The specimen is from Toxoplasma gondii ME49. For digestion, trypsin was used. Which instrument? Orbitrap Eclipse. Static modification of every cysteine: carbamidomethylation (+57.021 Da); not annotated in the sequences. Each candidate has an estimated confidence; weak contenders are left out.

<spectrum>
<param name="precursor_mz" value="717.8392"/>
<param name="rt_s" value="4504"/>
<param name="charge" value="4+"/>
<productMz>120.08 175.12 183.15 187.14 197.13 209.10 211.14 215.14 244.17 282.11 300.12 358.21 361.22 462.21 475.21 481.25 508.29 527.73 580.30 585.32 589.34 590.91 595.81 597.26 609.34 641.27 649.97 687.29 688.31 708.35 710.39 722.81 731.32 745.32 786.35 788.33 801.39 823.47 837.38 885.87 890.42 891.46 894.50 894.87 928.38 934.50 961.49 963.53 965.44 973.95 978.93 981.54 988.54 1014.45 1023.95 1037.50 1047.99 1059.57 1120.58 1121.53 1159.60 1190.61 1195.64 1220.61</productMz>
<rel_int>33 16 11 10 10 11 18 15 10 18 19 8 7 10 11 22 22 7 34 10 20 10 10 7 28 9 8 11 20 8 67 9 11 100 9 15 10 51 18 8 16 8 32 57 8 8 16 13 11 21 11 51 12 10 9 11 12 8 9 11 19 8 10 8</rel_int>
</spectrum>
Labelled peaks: 175.12 -> y1, 361.22 -> y3, 508.29 -> y4, 609.34 -> y5, 710.39 -> y6, 823.47 -> y7, 894.50 -> y8, 981.54 -> y9, 1195.64 -> y11, 209.10 -> b2, 475.21 -> b4, 687.29 -> b6, 786.35 -> b7, 462.21 -> b8^2, 527.73 -> b9^2, 688.31 -> b12^2, 745.32 -> b13^2, 894.87 -> b16^2, 963.53 -> y9-18, 885.87 -> b16-18^2, 978.93 -> b18-18^2, 1014.45 -> b19-18^2, 187.14 -> int LT-28, 197.13 -> int LT-18, 215.14 -> int LT, 282.11 -> int PSD-18, 300.12 -> int PSD, 120.08 -> F immonium
Proposed sequence: HAHEPDVHMYTGNPSDVSALTTFVSR
Est. probability: 99%
Modifications: none
Precursor mass error: -0.7 ppm
Explained intensity: 60%
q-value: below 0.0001
Observed mass: 2867.328 Da